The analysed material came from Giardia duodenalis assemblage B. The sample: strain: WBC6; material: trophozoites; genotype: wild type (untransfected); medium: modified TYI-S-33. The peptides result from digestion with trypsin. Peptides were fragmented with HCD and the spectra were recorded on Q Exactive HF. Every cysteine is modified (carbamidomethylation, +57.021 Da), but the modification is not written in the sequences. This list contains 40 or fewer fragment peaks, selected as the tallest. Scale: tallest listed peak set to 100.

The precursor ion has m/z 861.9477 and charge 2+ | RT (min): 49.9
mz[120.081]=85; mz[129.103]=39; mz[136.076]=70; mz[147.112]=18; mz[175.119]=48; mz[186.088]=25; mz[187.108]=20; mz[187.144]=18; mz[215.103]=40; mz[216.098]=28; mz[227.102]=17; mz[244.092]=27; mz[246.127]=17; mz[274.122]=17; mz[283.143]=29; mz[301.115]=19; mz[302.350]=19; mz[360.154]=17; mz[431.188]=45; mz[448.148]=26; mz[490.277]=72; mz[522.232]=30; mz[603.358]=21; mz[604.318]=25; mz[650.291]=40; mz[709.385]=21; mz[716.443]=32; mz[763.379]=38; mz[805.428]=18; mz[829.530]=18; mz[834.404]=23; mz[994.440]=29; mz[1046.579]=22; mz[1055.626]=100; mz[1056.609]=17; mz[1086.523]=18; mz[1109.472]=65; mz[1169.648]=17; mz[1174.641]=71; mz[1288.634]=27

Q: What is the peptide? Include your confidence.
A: FYQDNPEIIIPAFR (prob. 99%)

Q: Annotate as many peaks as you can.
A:
| m/z | ion |
|---|---|
| 120.081 | imm F |
| 136.076 | imm Y |
| 175.119 | y1 |
| 283.143 | a2 |
| 490.277 | y4 |
| 603.358 | y5 |
| 716.443 | y6 |
| 829.530 | y7 |
| 1055.626 | y9 |

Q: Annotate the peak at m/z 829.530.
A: The ion y7 accounts for m/z 829.530: the last 7 residues (IIIPAFR), charge 1+.

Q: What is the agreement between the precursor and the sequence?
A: Theoretical m/z 861.9461; mass error +1.8 ppm.

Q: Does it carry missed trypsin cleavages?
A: No missed cleavages.

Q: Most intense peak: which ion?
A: Ion: y9. m/z: 1055.626. Corresponds to the last 9 residues (PEIIIPAFR), charge 1+.